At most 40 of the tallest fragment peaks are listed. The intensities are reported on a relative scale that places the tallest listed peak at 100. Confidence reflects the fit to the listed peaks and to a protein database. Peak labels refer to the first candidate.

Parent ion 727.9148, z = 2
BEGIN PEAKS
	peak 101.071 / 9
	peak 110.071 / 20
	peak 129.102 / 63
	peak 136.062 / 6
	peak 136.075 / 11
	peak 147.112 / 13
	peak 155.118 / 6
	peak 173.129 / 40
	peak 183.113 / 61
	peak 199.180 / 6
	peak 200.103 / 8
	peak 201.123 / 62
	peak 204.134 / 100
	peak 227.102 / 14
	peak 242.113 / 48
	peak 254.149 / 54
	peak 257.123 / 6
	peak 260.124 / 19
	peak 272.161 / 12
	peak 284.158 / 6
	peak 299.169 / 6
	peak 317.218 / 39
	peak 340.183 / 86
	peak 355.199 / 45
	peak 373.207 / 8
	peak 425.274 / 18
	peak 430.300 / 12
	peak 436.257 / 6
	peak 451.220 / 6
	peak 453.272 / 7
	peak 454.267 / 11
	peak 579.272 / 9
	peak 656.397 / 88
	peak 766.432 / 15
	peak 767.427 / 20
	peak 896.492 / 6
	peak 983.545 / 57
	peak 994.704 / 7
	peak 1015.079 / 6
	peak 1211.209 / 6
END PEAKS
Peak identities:
204.13 y2
656.40 y6
129.10 y1-H2O
201.12 b2
183.11 b2-H2O
983.55 y9
254.15 b3-H2O
242.11 int SAT-H2O
355.20 b4-H2O
173.13 a2
317.22 y3
767.43 y7-NH3
260.12 int SAT
227.10 int PE
147.11 y1
272.16 b3
430.30 y4
454.27 b5-H2O
101.07 Imm-Q
200.10 int AQ
373.21 b4
453.27 int PELI
896.49 b9
299.17 int VAQ
257.12 int QQ
Sequences that fit:
- LSATVAQQPELIGK (very strong)
PTMs: none
Error: +0.7 ppm
Bond coverage: 10 of 13
Measured neutral mass: 1453.815 Da
Order taken from the database: L1-S2, A6-Q8

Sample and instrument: Experimental condition: organism: Bacillus sp. Protease used: trypsin.